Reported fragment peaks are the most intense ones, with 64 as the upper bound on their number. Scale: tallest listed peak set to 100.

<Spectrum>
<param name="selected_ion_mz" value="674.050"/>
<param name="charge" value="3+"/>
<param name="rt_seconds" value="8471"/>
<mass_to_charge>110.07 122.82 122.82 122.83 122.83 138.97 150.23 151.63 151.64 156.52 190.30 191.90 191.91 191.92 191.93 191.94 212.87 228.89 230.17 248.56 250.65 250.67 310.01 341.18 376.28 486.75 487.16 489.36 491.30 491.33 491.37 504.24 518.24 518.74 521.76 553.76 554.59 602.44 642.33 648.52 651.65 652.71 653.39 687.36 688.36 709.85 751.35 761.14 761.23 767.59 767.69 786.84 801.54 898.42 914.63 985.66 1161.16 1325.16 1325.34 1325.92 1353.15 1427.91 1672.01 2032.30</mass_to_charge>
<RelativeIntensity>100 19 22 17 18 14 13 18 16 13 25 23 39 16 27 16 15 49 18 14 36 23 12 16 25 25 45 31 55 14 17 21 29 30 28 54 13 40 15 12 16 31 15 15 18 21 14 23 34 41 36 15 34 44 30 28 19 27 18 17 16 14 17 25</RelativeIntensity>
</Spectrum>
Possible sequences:
#1 [+229.1629]-M[+15.9949]GSETFHALQALLK[+229.1629] (0.99)
Mods: a TMT 6/10/11-plex tag on the N-terminus, oxidation on M1 and a TMT 6/10/11-plex tag on K14 | Chemical formula: C85[13C]8H152N20[15N]2O25S | Calculated mass: 2019.1229 Da | Species: Lacticaseibacillus rhamnosus | Observed mass: 2019.128 Da | Order not fixed by the main ion series: M1-T5, Q10-A11
Fragment matches: imm(H) 110.07; b8^2+ 553.76; b6 898.42; y3 602.44; y5 801.54; prec-CH4SO^3+ 652.71; y2 489.36; y6 914.63; b7^2+ isotope 518.74; b7^2+ 518.24; y7 985.66; y1 376.28; b11^2+ 709.85; tag ion 230.17; b5 751.35

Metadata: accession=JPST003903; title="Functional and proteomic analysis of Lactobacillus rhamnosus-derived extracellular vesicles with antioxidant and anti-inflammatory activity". The sample was taken from Lacticaseibacillus rhamnosus. The sample: strain: BS-Pro-8 (KCTC 15876BP); material: bacterial vesicles (extracellular vesicles and cell-derived vesicles, pooled); method: TMT 6-plex, nano-LC C18, Orbitrap Exploris 480; tmt channels: extracellular vesicles and cell-derived vesicles. enzyme=trypsin. Acquired with HCD fragmentation.